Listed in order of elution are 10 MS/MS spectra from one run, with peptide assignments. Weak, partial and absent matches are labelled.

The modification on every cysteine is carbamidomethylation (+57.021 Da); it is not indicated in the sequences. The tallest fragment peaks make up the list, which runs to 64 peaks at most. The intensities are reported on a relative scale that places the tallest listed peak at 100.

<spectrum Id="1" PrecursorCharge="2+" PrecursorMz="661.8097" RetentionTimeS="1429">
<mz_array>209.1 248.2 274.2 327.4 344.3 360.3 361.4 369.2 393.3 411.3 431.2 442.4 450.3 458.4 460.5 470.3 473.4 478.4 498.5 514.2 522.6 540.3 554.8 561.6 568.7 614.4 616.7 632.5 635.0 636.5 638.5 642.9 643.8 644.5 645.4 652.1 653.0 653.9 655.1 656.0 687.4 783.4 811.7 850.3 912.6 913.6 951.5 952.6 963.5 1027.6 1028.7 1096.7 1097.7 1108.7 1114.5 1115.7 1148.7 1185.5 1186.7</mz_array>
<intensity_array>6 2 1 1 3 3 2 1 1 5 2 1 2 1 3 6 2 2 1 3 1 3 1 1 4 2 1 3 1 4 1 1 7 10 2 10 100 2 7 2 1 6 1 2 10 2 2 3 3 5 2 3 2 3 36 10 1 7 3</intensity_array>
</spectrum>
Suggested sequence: HASDEFYLGQR
Assignment confidence: 99%
Mods: none | Measured neutral mass: 1321.605 Da
Ions assigned:
209.1	b2
344.3	b6++
360.3	y3
411.3	b4
473.4	y4
540.3	b5
636.5	y5
653.0	p-H2O++
783.4	y6
850.3	b7
912.6	y7
913.6	y7 isotope
963.5	b8
1027.6	y8
1028.7	y8 isotope
1096.7	y9-H2O
1097.7	y9-H2O isotope
1114.5	y9
1115.7	y9 isotope
1185.5	y10
1186.7	y10 isotope

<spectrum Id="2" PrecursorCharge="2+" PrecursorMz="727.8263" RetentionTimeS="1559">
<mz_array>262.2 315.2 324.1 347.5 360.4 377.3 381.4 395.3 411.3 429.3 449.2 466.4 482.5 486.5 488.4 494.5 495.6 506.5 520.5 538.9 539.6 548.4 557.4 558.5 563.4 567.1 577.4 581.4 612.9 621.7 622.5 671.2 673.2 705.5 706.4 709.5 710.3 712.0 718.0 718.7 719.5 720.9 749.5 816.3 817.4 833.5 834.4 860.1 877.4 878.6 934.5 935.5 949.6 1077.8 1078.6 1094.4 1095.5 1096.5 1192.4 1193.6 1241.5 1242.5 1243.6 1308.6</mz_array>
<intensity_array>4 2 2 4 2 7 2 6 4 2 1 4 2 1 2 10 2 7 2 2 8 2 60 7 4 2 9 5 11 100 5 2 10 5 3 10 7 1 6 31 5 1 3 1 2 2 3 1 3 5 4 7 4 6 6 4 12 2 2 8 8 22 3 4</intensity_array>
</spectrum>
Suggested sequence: LTYAKCPDEDDK
Assignment confidence: 99%
Mods: only the fixed ones | Measured neutral mass: 1453.638 Da
Ions assigned:
262.2	y2
377.3	y3
506.5	y4
539.6	y9++
577.4	b5
709.5	a6
878.6	y7
949.6	b8
1077.8	y9
1078.6	b9
1193.6	b10
1308.6	b11

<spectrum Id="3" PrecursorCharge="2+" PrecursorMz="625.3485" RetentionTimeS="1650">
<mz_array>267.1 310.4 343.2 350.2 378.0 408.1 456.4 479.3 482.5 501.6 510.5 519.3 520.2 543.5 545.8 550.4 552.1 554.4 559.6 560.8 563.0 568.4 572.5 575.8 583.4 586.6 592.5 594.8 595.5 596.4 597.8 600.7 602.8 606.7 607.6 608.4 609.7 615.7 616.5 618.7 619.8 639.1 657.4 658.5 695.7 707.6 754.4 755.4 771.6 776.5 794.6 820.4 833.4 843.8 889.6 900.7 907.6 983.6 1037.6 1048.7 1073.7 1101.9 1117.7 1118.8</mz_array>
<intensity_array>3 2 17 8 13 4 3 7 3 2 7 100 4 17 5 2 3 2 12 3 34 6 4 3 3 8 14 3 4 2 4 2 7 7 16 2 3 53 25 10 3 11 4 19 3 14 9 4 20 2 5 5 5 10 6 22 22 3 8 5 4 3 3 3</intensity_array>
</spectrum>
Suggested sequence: VLHELDSLPAR
Assignment confidence: 99%
Mods: none | Measured neutral mass: 1248.682 Da
Ions assigned:
343.2	y3
350.2	b3
456.4	y4
479.3	b4
519.3	y9++
543.5	y5
592.5	b5
658.5	y6
707.6	b6
754.4	y7-NH3
755.4	y7-NH3 isotope
771.6	y7
776.5	b7-H2O
794.6	b7
889.6	b8-H2O
900.7	y8
907.6	b8
1037.6	y9

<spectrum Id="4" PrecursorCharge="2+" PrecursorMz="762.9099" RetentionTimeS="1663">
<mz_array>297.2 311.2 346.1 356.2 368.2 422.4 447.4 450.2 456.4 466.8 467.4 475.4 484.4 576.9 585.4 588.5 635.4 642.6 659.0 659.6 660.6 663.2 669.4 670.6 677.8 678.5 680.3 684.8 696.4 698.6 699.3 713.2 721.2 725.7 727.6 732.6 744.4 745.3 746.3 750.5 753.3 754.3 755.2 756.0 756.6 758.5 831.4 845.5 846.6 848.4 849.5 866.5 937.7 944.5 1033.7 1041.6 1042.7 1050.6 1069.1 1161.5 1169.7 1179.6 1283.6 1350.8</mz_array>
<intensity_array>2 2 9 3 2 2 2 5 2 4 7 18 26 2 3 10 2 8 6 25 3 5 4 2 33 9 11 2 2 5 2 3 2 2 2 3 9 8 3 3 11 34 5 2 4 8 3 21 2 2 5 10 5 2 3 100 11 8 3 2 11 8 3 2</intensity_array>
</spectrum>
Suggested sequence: AVANQPVSVAIEGGGR
Assignment confidence: 99%
Mods: none | Measured neutral mass: 1523.805 Da
Ions assigned:
346.1	y4
356.2	b4
467.4	b5-NH3
475.4	y5
484.4	b5
585.4	y12++
588.5	y6
642.6	y13++
659.6	y7
660.6	y7 isotope
663.2	b7-NH3
677.8	y14++
680.3	b7
750.5	b8-NH3
754.3	p-H2O++
758.5	y8
845.5	y9
846.6	y9 isotope
848.4	b9-H2O
849.5	b9-NH3
866.5	b9
937.7	b10
1033.7	b11-NH3
1041.6	y11
1042.7	y11 isotope
1050.6	b11
1169.7	y12
1179.6	b12
1283.6	y13
1350.8	b15

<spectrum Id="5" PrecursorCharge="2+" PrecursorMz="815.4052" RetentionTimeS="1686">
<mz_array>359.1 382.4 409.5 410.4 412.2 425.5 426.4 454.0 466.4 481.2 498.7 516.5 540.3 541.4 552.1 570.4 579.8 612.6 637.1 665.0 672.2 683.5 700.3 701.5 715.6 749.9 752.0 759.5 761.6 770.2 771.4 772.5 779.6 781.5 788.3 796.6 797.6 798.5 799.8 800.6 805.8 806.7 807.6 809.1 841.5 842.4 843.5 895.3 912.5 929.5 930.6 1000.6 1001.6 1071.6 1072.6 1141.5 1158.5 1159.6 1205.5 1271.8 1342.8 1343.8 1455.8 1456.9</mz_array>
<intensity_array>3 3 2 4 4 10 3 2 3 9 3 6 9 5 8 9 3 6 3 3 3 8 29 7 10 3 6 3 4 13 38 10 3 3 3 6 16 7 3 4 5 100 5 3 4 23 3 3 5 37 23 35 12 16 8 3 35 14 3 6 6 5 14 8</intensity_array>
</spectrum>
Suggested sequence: LSSALSAASAACDHIR
Assignment confidence: 99%
Mods: only the fixed ones | Measured neutral mass: 1628.796 Da
Ions assigned:
359.1	b4
425.5	y3
426.4	y3 isotope
540.3	y4
683.5	b8-H2O
700.3	y5
701.5	b8
715.6	y14++
771.4	y6
772.5	y6 isotope
806.7	p-H2O++
841.5	b10-H2O
842.4	y7
843.5	y7 isotope
929.5	y8
930.6	b11
1000.6	y9
1001.6	y9 isotope
1071.6	y10
1072.6	y10 isotope
1158.5	y11
1159.6	y11 isotope
1205.5	b13
1271.8	y12
1455.8	b15
1456.9	b15 isotope

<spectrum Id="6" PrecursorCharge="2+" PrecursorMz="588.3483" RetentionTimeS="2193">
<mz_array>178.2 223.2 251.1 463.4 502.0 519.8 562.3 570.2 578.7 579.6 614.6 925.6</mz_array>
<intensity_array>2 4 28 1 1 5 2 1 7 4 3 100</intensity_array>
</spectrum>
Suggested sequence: HLPTLPTLGAR
Assignment confidence: 45%
Alternatives: HIPTLPTLGAR [45%]
Measured neutral mass: 1174.682 Da
Ions assigned, taking the likeliest candidate:
223.2	a2
251.1	b2
519.8	y10++
562.3	b5
614.6	y6
925.6	y9

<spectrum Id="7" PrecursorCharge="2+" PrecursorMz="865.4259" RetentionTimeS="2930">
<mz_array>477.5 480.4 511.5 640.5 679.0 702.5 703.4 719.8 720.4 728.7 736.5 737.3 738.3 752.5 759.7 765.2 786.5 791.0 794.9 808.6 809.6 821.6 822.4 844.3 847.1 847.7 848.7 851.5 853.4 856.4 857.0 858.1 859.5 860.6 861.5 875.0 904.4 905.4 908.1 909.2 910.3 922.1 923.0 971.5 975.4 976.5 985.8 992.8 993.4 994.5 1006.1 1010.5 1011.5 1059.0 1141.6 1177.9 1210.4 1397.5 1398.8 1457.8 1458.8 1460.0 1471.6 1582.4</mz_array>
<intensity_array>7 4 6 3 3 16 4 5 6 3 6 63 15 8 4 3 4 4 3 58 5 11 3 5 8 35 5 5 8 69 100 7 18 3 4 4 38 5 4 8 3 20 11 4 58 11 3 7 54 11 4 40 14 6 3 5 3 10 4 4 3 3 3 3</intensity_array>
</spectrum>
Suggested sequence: (+42.01)-AFSTATVTTAPYGSWK
Assignment confidence: 99%
Mods: acetylation on the N-terminus | Measured neutral mass: 1728.837 Da
Ions assigned:
702.5	b7-H2O
703.4	b7-H2O isotope
737.3	y6
738.3	y6 isotope
808.6	y7 or y15++
821.6	b8
856.4	p-H2O++
904.4	b9-H2O
905.4	b9-H2O isotope
909.2	y8
910.3	y8 isotope
922.1	b9
923.0	b9 isotope
975.4	b10-H2O
976.5	b10-H2O isotope
993.4	b10
994.5	b10 isotope
1010.5	y9
1011.5	y9 isotope
1210.4	y11
1397.5	b14

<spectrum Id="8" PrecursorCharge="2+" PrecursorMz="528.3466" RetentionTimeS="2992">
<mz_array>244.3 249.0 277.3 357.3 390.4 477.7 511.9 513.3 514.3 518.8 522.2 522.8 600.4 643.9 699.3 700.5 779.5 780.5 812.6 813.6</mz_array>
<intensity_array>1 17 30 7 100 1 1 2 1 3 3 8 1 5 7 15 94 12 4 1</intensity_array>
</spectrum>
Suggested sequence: LYPVILLPK
Assignment confidence: 90%
Mods: none | Measured neutral mass: 1054.679 Da
Ions assigned:
244.3	y2
249.0	a2
277.3	b2
357.3	y3
390.4	y7++
699.3	b6
779.5	y7
780.5	y7 isotope
812.6	b7
813.6	b7 isotope

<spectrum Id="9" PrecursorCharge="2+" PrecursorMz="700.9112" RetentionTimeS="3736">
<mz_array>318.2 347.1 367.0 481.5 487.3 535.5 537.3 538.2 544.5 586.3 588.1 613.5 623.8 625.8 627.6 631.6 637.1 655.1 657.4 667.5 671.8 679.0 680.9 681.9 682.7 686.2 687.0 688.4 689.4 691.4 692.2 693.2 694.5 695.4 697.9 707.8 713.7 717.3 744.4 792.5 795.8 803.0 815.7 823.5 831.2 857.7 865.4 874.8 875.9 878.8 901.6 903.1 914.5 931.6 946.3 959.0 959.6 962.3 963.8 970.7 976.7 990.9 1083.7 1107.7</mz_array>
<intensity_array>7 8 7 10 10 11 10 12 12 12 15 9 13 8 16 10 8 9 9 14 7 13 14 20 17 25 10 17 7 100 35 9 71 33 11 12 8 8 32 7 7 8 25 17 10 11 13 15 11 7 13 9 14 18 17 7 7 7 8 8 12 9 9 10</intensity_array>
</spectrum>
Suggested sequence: FPELVALSLLGNK
Assignment confidence: 99%
Mods: none | Measured neutral mass: 1399.808 Da
Ions assigned:
318.2	y3
487.3	b4
544.5	y5
586.3	b5
627.6	y12++
657.4	b6
744.4	y7
914.5	y9
970.7	b9
1083.7	b10

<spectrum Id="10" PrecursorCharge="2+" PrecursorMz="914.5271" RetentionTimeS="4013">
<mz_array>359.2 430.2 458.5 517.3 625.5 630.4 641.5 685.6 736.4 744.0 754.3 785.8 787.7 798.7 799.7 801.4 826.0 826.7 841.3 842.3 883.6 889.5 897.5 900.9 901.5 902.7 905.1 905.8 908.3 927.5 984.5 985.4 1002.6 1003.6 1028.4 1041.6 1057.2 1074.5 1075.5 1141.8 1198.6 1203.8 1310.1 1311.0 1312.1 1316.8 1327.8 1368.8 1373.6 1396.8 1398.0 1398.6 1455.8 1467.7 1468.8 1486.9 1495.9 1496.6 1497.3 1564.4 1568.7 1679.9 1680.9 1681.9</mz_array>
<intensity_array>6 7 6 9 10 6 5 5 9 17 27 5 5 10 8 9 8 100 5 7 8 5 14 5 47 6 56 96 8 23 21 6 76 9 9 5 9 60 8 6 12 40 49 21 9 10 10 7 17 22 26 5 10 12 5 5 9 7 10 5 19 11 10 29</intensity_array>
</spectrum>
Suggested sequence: LIDLGLEFTPVEQIIK
Assignment confidence: 99%
Mods: none | Measured neutral mass: 1827.040 Da
Ions assigned:
625.5	b6
630.4	y5
736.4	b7-H2O
744.0	y13++
754.3	b7
801.4	y14++
826.7	y7
883.6	b8-H2O
901.5	b8
902.7	b8 isotope
905.8	p-H2O++
927.5	y8
984.5	b9-H2O
985.4	b9-H2O isotope
1002.6	b9
1003.6	b9 isotope
1074.5	y9
1075.5	y9 isotope
1198.6	b11
1203.8	y10
1316.8	y11
1327.8	b12
1373.6	y12
1455.8	b13
1486.9	y13
1568.7	b14
1681.9	b15

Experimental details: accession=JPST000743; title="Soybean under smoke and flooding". Experimental condition: organism: Glycine max. Cleavage enzyme: trypsin. What were the spectra measured on? LTQ Orbitrap. Fragment tolerance: 0.5 m/z.